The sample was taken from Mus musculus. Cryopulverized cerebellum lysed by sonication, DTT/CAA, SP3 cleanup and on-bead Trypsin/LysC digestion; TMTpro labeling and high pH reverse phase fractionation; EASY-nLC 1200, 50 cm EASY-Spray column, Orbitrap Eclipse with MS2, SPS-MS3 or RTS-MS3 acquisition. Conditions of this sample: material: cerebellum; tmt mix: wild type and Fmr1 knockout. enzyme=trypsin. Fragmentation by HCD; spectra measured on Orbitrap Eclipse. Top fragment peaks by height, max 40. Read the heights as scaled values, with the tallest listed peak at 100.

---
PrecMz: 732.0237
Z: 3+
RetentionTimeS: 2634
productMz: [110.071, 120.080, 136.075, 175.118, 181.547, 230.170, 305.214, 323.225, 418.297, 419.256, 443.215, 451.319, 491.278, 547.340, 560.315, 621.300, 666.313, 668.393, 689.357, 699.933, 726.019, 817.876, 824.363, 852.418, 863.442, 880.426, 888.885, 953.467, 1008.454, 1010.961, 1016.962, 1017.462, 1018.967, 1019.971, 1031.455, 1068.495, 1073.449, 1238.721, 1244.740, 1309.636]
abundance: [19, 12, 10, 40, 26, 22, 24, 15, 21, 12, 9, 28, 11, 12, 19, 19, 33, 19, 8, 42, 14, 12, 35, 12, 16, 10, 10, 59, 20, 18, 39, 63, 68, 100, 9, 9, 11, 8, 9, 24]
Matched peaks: 175.12 is y1; 560.32 is y6; 689.36 is y7; 852.42 is y8; 953.47 is y9; 1068.50 is y10; 1309.64 is y12; 824.36 is y16²⁺; 888.89 is y17²⁺; 418.30 is b1; 547.34 is b2; 726.02 is parent-H2O³⁺; 136.08 is imm(Y); 305.21 is tag ion
Ranking:
#1 (+304.21)-IEGSGDQIDTYELSGGAR + a sodium ion in place of a proton (+21.982 Da) (site open), probability 90%
Precursor neutral mass: 2193.049 Da